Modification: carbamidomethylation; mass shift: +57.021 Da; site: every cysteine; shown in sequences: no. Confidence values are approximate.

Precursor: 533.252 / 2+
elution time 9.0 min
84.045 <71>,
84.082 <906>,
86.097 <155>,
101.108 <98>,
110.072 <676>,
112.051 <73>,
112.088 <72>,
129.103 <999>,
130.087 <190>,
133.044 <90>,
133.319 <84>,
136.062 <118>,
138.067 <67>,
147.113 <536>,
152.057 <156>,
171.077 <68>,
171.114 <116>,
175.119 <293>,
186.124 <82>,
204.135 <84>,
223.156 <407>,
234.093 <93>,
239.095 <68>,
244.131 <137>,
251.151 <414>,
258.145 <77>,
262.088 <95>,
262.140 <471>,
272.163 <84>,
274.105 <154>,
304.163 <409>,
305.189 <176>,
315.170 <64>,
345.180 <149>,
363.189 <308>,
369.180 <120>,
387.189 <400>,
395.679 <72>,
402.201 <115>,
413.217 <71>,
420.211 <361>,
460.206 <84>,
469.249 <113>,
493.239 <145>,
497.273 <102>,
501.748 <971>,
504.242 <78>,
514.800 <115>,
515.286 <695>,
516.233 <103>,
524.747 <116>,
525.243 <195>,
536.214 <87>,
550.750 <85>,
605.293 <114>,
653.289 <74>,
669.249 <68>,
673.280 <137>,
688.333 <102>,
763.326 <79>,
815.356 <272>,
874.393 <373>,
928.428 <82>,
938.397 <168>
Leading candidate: HLSGEEHEK
Assignment confidence: very high
Modifications: none | Molecular formula: C44H68N14O17 | Calculated monoisotopic mass: 1064.4887 Da | Matched intensity: 41% | Backbone bonds with an ion: 4 of 8 | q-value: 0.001 | Protein match: Ribosomal RNA processing protein 36 homolog (RRP36, Q96EU6) | Position in protein: 159-167 | Protein's organism: Homo sapiens | Observed mass: 1064.489 Da
Peak assignments: 84.05 E-H2O immonium; 84.08 K-NH3 immonium; 86.10 L/I immonium; 101.11 K immonium; 110.07 H immonium; 129.10 y1-H2O; 130.09 y1-NH3; 147.11 y1; 223.16 a2; 251.15 b2; 258.15 y2-H2O; 274.11 int SGE; 387.19 int LSGE; 395.68 b7^2+; 413.22 y3; 653.29 b6; 815.36 y7
Likely co-fragmented peptide: KGEM[+15.9949]TAEER, charge 2, m/z 533.75; its peaks: 175.12 y1; 186.12 b2; 304.16 y2; 315.17 b3; 504.24 y4; 605.29 y5; 763.33 b7; 938.40 y8

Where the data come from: Taxonomy: Homo sapiens. Digest: trypsin. Tandem mass spectra were obtained by HCD.